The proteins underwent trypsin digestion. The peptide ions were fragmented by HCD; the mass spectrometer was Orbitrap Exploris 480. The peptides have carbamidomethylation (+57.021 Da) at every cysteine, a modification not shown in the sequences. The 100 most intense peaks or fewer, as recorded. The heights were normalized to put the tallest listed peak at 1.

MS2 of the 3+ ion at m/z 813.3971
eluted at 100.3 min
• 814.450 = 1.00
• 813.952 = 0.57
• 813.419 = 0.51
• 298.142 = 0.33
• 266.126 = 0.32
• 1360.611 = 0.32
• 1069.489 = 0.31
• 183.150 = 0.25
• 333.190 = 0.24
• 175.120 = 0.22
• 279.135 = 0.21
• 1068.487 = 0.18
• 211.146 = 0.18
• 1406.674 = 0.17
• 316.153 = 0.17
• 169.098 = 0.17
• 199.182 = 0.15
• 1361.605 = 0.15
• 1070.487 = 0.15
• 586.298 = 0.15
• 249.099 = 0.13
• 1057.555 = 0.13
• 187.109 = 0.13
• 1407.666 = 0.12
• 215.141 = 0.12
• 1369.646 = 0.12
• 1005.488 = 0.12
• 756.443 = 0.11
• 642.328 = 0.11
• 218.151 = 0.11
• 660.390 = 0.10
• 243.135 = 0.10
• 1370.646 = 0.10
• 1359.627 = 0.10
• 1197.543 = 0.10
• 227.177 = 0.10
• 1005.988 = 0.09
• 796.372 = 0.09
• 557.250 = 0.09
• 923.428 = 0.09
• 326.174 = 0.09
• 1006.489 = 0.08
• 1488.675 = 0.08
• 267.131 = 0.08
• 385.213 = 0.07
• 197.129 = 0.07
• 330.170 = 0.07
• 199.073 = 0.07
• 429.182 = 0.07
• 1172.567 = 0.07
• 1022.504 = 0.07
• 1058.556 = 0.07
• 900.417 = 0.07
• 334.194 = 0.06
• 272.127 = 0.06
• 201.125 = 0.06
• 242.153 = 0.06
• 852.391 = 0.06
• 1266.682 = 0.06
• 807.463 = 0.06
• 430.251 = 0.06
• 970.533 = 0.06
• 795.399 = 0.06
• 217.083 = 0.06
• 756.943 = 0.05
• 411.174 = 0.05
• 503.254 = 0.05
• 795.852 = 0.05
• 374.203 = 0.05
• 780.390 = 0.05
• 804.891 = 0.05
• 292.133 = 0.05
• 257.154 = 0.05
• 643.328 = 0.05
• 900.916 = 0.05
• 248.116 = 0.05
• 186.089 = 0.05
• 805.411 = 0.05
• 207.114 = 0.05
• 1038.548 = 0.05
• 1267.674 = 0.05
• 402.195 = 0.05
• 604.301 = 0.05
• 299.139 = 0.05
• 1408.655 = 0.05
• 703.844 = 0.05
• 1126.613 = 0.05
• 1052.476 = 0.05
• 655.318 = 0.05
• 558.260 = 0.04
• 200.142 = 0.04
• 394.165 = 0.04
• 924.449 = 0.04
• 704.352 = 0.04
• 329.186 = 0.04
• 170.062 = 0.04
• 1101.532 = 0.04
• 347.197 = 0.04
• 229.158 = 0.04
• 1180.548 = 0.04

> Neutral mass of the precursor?
2437.169 Da, obtained as 3 × (m/z − 1.00728).

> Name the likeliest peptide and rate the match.
VSELPLYETPHADYAEYLEAK, fairly confident

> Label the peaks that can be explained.
169.10 b2-H2O | 187.11 b2 | 200.14 y2-H2O | 201.13 y2-NH3 | 218.15 y2 | 298.14 b3-H2O | 316.15 b3 | 329.19 y3-H2O | 330.17 y3-NH3 | 347.20 y3 | 655.32 y11++ | 703.84 y12++ | 704.35 y12++ isotope | 805.41 y7-H2O | 900.42 y15++ | 900.92 y15++ isotope | 1005.49 y17++ | 1005.99 y17++ isotope | 1006.49 y17++ 2nd isotope | 1101.53 y9 | 1172.57 y10 | 1406.67 y12 | 1407.67 y12 isotope

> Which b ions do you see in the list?
b2 and b3.

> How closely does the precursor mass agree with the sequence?
The m/z calculates to 813.3969, so the error is +0.2 ppm.

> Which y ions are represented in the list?
y2, y3, y9, y10, y11, y12, y15 and y17.

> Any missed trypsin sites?
There are none.